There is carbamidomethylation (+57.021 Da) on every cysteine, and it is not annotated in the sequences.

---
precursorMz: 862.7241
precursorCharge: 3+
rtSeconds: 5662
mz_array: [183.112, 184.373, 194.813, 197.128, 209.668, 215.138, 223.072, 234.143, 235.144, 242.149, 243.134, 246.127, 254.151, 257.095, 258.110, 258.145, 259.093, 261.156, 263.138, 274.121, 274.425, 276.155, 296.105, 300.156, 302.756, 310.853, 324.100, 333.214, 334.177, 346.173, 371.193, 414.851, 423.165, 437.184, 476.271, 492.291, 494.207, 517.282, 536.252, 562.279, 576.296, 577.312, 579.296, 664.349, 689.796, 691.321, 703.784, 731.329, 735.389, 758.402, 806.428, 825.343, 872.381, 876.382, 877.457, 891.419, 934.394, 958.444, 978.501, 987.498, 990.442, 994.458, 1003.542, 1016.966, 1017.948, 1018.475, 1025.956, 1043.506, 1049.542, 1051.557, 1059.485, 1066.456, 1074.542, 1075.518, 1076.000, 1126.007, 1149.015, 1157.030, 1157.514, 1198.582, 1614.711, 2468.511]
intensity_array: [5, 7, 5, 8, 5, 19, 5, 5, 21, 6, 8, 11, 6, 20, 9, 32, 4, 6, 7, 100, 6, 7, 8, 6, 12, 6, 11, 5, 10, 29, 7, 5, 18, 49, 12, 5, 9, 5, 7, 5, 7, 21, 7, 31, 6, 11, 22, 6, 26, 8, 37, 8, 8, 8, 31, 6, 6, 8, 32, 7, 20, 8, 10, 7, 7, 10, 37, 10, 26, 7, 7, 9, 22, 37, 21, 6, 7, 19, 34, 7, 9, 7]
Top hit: LCYVALDFEQEMATAAASTSLEK with a potassium ion in place of a proton (+37.956 Da); the site is not settled - 90%
Observed mass: 2585.150 Da
Ion assignments: 276.155 (y2 +EK); 476.271 (y4 +SL); 577.312 (y5 +T); 664.349 (y6 +S); 735.389 (y7 +A); 806.428 (y8 +A); 877.457 (y9 +A); 978.501 (y10 +T); 1049.542 (y11 +A); 876.382 (y16(2+)); 990.442 (y18(2+) +LD); 1025.956 (y19(2+) +A); 1157.030 (y21(2+) +YV); 274.121 (b2 +LC); 437.184 (b3 +Y); 536.252 (b4 +V); 258.145 (y2-H2O); 1016.966 (y19-H2O(2+)); 246.127 (a2); 215.138 (int LE-CO); 235.144 (int YV-CO); 243.134 (int LE); 258.110 (int QE); 263.138 (int YV); 296.105 (int CY-CO); 300.156 (int ALD); 324.100 (int CY); 334.177 (int YVA); 494.207 (int CYVA)

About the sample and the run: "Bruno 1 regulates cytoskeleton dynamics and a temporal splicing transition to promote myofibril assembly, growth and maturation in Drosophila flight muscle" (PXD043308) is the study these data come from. Species: Drosophila melanogaster. Experimental condition: material: flight muscle. The enzyme used for digestion was trypsin. Note that the data were acquired on Q Exactive HF with HCD fragmentation.